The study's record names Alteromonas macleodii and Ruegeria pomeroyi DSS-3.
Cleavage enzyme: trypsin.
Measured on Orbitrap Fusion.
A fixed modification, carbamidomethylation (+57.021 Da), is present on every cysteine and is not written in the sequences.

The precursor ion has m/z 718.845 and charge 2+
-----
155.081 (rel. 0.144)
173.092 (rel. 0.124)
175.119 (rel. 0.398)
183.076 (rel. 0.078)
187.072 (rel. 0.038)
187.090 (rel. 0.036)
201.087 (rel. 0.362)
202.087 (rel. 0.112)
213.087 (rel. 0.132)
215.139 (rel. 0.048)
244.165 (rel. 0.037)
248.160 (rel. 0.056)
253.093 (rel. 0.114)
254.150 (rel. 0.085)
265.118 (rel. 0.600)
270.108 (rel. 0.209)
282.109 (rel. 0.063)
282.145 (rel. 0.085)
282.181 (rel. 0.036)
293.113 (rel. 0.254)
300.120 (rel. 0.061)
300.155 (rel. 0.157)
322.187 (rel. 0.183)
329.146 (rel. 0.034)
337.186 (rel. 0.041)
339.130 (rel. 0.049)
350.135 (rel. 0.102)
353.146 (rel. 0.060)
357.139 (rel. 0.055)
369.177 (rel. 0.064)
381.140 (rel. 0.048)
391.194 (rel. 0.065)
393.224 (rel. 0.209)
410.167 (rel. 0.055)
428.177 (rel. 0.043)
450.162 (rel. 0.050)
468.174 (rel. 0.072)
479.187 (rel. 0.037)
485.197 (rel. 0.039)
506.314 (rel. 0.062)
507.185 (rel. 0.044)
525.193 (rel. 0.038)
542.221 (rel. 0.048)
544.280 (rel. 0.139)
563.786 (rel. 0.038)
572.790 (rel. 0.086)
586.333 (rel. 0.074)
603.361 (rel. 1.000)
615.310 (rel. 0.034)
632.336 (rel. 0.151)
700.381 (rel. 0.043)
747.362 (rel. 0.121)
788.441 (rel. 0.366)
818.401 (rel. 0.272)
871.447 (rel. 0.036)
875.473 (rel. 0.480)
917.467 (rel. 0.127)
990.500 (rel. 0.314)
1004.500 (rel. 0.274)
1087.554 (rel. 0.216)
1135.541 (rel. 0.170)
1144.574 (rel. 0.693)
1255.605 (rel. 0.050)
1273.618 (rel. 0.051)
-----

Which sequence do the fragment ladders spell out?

Precursor m/z 718.845, charge 2+, neutral mass 1435.675 Da.

Beginning at water plus a proton (19.018), read the y ions from the C-terminus:
y1 175.119: +156.101 = R
y2 322.187: +147.068 = F
y3 393.224: +71.037 = A
y5 603.361: +210.137 = a gap that may be L/I + P (this step gives no order)
y7 788.441: +185.080 = a gap that may be A + N, or G + Q (this step gives no order)
y8 875.473: +87.032 = S
y9 990.500: +115.027 = D
y10 1087.554: +97.054 = P
y11 1144.574: +57.020 = G
y12 1273.618: +129.044 = E
Between the last y ion and the whole peptide (MH+): 163.06 = Y

Series: b; read from: N-terminus; start: a proton (1.007):
b2 293.113: +292.106 = a gap that may be E + Y (this step gives no order)
b3 350.135: +57.022 = G

From these steps alone: YEGPDS{185.080}{210.137}AFR.

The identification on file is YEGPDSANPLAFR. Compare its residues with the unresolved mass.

185.080: AN, 185.080 by calculation
210.137: PL, 210.137 by calculation
Its calculated mass is 1435.673 Da, and the precursor gives 1435.675.

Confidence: 99%
Interpreted peaks: 155.08 is int. GP | 175.12 is y(1) | 187.07 is int. EG | 213.09 is int. PD | 265.12 is a(2) | 270.11 is int. GPD | 282.11 is int. PDS-H2O | 282.18 is int. PLA | 293.11 is b(2) | 300.12 is int. PDS | 322.19 is y(2) | 350.14 is b(3) | 357.14 is int. GPDS | 393.22 is y(3) | 485.20 is int. PDSAN | 544.28 is y(10)++ | 563.79 is y(11)-H2O++ | 572.79 is y(11)++ | 586.33 is y(5)-NH3 | 603.36 is y(5) | 700.38 is y(6)-NH3 | 788.44 is y(7) | 875.47 is y(8) | 990.50 is y(9) | 1087.55 is y(10) | 1144.57 is y(11) | 1255.61 is y(12)-H2O | 1273.62 is y(12)
Another precursor seems to contribute: EAVMSVADQITDR [z=2] - 201.09 is b(2) | 300.16 is b(3) | 391.19 is y(3) | 632.34 is y(5) | 747.36 is y(6) | 818.40 is y(7) | 917.47 is y(8) | 1004.50 is y(9) | 1135.54 is y(10)